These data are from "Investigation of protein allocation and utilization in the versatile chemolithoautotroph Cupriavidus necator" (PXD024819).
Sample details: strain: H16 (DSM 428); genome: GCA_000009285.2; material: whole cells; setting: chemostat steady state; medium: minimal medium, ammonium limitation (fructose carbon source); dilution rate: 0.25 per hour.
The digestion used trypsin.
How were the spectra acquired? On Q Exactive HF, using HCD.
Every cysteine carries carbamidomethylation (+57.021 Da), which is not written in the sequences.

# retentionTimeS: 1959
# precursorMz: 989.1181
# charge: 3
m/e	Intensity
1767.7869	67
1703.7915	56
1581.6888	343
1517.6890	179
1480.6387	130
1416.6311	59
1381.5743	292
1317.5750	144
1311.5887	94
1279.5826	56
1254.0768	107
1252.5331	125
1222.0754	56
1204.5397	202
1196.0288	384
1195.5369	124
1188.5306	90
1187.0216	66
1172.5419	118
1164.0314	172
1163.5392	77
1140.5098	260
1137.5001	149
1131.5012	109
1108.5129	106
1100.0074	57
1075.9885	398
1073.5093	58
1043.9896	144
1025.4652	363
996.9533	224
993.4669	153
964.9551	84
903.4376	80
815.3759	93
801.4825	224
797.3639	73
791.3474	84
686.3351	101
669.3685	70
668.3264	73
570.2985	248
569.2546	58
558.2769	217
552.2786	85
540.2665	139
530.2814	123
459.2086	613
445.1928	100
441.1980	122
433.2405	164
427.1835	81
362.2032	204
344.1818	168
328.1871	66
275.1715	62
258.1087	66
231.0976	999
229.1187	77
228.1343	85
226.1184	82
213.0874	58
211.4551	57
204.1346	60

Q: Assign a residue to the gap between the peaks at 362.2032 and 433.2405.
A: The two peaks differ by 71.0373; this matches alanine (A), residue mass 71.0371.

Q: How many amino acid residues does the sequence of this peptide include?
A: The peptide has 28 residues.

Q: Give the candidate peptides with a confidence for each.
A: TELDVQETGPQSVTVEDSM(ox)SM(ox)VHASAGK [confident, 99%]

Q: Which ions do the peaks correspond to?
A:
* 204.1346 = y2
* 213.0874 = b2-H2O
* 226.1184 = int(PQ)
* 228.1343 = int(VQ)
* 229.1187 = int(LD)
* 231.0976 = b2
* 258.1087 = int(QE)
* 275.1715 = y3
* 328.1871 = int(LDV)
* 344.1818 = b3
* 362.2032 = y4
* 433.2405 = y5
* 441.1980 = b4-H2O
* 445.1928 = int(TVED)
* 459.2086 = b4
* 530.2814 = a5
* 540.2665 = b5-H2O
* 558.2769 = b5
* 569.2546 = y11++
* 570.2985 = y6
* 668.3264 = b6-H2O
* 669.3685 = y7
* 686.3351 = b6
* 791.3474 = y15++
* 797.3639 = b7-H2O
* 815.3759 = b7
* 903.4376 = y9
* 964.9551 = y19-CH4SO++
* 993.4669 = y20-CH4SO++
* 996.9533 = y19++
* 1025.4652 = y20++
* 1043.9896 = y21-CH4SO++
* 1073.5093 = y11-CH4SO
* 1075.9885 = y21++
* 1108.5129 = y22-CH4SO++
* 1131.5012 = y22-H2O++
* 1137.5001 = y11
* 1140.5098 = y22++
* 1172.5419 = y23-CH4SO++
* 1188.5306 = y12-CH4SO
* 1195.5369 = y23-H2O++
* 1196.0288 = y23-NH3++
* 1204.5397 = y23++
* 1222.0754 = y24-CH4SO++
* 1252.5331 = y12
* 1254.0768 = y24++
* 1279.5826 = y25-CH4SO++
* 1311.5887 = y25++
* 1317.5750 = y13-CH4SO
* 1381.5743 = y13
* 1480.6387 = y14
* 1517.6890 = y15-CH4SO
* 1581.6888 = y15
* 1703.7915 = y17-CH4SO
* 1767.7869 = y17

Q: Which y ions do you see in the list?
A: y2, y3, y4, y5, y6, y7, y9, y11, y12, y13, y14, y15, y17, y19, y20, y21, y22, y23, y24 and y25.